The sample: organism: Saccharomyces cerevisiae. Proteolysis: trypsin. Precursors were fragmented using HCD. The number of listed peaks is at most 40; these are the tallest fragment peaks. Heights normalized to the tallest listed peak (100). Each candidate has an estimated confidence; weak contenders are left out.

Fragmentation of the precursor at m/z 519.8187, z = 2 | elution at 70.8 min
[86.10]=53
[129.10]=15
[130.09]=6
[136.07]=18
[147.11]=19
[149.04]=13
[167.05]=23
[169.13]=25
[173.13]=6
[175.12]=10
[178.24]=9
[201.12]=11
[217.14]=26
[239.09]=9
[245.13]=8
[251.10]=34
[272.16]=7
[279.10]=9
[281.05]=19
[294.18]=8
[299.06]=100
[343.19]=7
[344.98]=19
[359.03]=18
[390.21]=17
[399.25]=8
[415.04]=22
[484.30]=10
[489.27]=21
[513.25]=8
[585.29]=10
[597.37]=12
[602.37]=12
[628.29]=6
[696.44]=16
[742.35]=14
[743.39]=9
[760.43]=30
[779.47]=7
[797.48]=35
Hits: {"AGITVHSLIK": "99%"}
Mods: none; Monoisotopic mass: 1037.6233 Da; Precursor mass error: -0.5 ppm; Backbone bonds with an ion: 5 of 9; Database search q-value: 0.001
Fragment annotation:
imm L/I 86.10
y1-H2O 129.10
y1-NH3 130.09
y1 147.11
b4 343.19
y7^2+ 399.25
y9^2+ 484.30
y5 597.37
y6 696.44
y7-H2O 779.47
y7 797.48